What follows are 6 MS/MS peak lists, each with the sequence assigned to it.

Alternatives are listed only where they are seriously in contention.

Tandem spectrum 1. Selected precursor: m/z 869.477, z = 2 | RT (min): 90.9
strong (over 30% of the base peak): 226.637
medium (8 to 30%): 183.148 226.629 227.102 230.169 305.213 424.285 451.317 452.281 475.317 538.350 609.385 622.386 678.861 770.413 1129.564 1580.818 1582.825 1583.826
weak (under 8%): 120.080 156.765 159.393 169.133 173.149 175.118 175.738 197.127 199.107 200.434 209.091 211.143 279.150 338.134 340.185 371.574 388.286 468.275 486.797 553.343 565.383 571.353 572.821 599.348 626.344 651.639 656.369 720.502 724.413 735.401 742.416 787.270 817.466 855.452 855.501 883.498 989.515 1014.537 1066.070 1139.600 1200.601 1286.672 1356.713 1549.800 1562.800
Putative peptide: [+304.2071]-FFGNLMDASK[+304.2071]
Chance of being right: 0.99
Annotation: b1 at 452.281 | y1 at 451.317 | b4 at 770.413 | whole tag at 305.213 | b7 at 1129.564 | a1 at 424.285 | y3 at 609.385 | y2 at 538.350 | b8 at 1200.601 | y5 at 855.452 | y4 at 724.413 | b6 at 1014.537 | a4 at 742.416 | b5 at 883.498 | imm(F) at 120.080 | a5 at 855.501 | b2 at 599.348 | a2 at 571.353 | b3 at 656.369 | y8 at 1139.600 | y9 at 1286.672

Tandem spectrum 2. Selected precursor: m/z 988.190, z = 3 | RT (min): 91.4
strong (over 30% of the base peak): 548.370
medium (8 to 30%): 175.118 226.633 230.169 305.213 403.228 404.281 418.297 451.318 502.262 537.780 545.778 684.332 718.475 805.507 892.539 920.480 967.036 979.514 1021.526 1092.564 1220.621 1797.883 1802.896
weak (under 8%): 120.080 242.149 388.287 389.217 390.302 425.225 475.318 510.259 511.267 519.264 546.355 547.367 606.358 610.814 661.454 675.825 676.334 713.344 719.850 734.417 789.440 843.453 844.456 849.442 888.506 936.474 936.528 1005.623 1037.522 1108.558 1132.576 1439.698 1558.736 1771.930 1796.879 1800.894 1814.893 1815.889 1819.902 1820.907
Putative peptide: [+304.2071]-VAMQDATAQM[+15.9949]AMLQFISSGLPK[+304.2071]
Chance of being right: 0.90
Could also be: [+304.2071]-VAMQDATAQMAM[+15.9949]LQFISSGLPK[+304.2071] [0.05]
The peaks do not settle the modification site.
Annotation (best match): y2 at 548.370 | y6 at 892.539 | y1 at 451.318 | whole tag at 305.213 | y4 at 718.475 | b7 at 1021.526 | y5 at 805.507 | b6 at 920.480 | b1 at 404.281 | b8 at 1092.564 | b9 at 1220.621 | b5 at 849.442 | b2 at 475.318 | b4 at 734.417 | b3 at 606.358 | y7 at 1005.623 | y3 at 661.454 | LQ internal at 242.149 | imm(F) at 120.080 | LQF internal at 389.217

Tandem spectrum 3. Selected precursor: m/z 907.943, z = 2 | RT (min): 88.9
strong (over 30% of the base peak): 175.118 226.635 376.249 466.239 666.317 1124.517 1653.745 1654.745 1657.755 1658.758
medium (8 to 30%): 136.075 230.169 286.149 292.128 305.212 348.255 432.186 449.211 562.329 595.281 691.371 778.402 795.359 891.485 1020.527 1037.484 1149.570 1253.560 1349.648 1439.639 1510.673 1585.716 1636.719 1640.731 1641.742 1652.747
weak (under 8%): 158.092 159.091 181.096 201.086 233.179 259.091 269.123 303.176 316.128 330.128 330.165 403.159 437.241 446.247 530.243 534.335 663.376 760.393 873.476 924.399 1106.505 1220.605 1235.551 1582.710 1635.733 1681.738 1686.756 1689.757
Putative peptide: [+304.2071]-AWESLEEAEYQR
Chance of being right: 0.99
Annotation: y5 at 666.317 | y1 at 175.118 | y9 at 1124.517 | b1 at 376.249 | y3 at 466.239 | y11 at 1439.639 | y6 at 795.359 | b3 at 691.371 | b4 at 778.402 | a1 at 348.255 | imm(Y) at 136.075 | b6 at 1020.527 | y10 at 1253.560 | whole tag at 305.212 | b5 at 891.485 | b7 at 1149.570 | y8 at 1037.484 | b2 at 562.329 | b9 at 1349.648 | y2-NH3 at 286.149 | YQ internal at 292.128 | y4 at 595.281 | y3-NH3 at 449.211 | y2 at 303.176 | b4-H2O at 760.393 | y7 at 924.399 | b8 at 1220.605 | WES internal at 403.159 | EE internal at 259.091 | imm(W) at 159.091 | b5-H2O at 873.476 | WE internal at 316.128 | EEA internal at 330.128 | a2 at 534.335 | a3 at 663.376 | y1-NH3 at 158.092 | y10-H2O at 1235.551 | EA internal at 201.086 | y9-H2O at 1106.505 | ESL internal at 330.165

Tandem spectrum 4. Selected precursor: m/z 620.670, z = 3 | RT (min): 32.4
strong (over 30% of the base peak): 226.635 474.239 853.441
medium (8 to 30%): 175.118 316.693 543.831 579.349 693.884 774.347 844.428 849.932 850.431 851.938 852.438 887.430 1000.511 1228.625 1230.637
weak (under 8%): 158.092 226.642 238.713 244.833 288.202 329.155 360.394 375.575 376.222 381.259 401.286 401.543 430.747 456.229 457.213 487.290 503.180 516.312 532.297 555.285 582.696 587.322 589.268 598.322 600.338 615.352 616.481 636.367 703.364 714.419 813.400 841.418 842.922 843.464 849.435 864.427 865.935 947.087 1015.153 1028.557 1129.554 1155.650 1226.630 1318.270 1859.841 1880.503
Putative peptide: [+304.2071]-NGRVEIIANDQGNR
Chance of being right: 0.99
Annotation: y4 at 474.239 | y1 at 175.118 | y7 at 774.347 | y8 at 887.430 | b10++ at 693.884 | y9 at 1000.511 | y11 at 1228.625 | b8++ at 579.349 | b3++ at 316.693 | b7++ at 543.831 | y10 at 1129.554 | y4-NH3 at 457.213 | y4-H2O at 456.229 | y1-NH3 at 158.092 | b5++ at 430.747 | b3-NH3 at 615.352 | b4-NH3 at 714.419 | y3-NH3 at 329.155 | b9++ at 636.367 | b6++ at 487.290 | y5 at 589.268

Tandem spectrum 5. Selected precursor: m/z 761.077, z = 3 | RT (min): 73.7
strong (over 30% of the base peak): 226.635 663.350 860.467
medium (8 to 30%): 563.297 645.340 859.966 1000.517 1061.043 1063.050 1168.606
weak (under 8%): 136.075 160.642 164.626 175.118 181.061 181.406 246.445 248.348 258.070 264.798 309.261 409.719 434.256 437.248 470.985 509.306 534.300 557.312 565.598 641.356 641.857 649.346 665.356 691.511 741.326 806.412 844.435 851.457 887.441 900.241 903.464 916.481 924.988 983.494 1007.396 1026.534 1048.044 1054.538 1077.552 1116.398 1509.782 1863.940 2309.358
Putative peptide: [+304.2071]-EEPPSLRPAPPPISGGGYR
Chance of being right: 0.90
Annotation: y17++ M+1 at 860.467 | y12 at 1168.606 | y17++ at 859.966 | b2 at 563.297 | y10 at 1000.517 | y1 at 175.118 | y8 at 806.412 | b1 at 434.256 | b5 at 844.435 | y9 at 903.464 | b7++ at 557.312 | y17-NH3++ at 851.457 | imm(Y) at 136.075 | b9++ at 641.356 | y10-NH3 at 983.494

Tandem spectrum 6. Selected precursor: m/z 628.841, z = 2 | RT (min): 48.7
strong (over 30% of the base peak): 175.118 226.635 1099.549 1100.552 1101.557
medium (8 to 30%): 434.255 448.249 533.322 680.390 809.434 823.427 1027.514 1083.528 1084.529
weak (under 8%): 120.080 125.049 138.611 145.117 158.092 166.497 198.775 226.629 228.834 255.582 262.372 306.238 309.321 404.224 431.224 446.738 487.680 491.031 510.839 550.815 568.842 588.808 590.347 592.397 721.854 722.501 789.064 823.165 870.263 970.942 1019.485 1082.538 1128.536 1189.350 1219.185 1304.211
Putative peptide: [+304.2071]-EVFETATR
Chance of being right: 0.90
Annotation: y1 at 175.118 | y4 at 448.249 | b3 at 680.390 | b4 at 809.434 | b2 at 533.322 | y7 at 823.427 | b1 at 434.255 | y1-NH3 at 158.092 | imm(F) at 120.080 | y4-NH3 at 431.224

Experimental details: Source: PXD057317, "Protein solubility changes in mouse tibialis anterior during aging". The sample was obtained from Mus musculus. Protein cleavage by trypsin. MS instrument: Orbitrap Exploris 480 | fragmentation: HCD.